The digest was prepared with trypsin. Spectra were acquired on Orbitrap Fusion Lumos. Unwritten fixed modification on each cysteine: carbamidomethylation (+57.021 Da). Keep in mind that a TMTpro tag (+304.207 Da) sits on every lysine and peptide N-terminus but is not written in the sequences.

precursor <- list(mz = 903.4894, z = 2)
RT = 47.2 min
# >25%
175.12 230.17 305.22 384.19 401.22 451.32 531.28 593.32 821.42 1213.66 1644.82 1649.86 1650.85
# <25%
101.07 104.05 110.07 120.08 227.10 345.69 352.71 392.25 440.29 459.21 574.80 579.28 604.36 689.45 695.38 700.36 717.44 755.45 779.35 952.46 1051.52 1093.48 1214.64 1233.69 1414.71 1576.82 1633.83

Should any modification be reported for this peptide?
No, nothing to report.

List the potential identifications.
  SSNPMMVLQLPER - 99%

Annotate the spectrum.
101.07 = immonium Q; 104.05 = immonium M; 175.12 = y1; 305.22 = intact tag; 384.19 = y3-NH3; 392.25 = b1; 401.22 = y3; 459.21 = int PMMV; 593.32 = b3; 755.45 = y6; 821.42 = b5; 952.46 = b6; 1051.52 = b7; 1213.66 = y10; 1414.71 = y12

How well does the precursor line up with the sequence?
Calculated m/z 903.4823 implies an error of +7.9 ppm.

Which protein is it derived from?
mRNA export factor (Rae1, Q8C570), residues 160 to 172; number of other genes with the same peptide: 1.

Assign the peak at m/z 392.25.
m/z 392.25, ion b1, the first residue (S), charge 1+.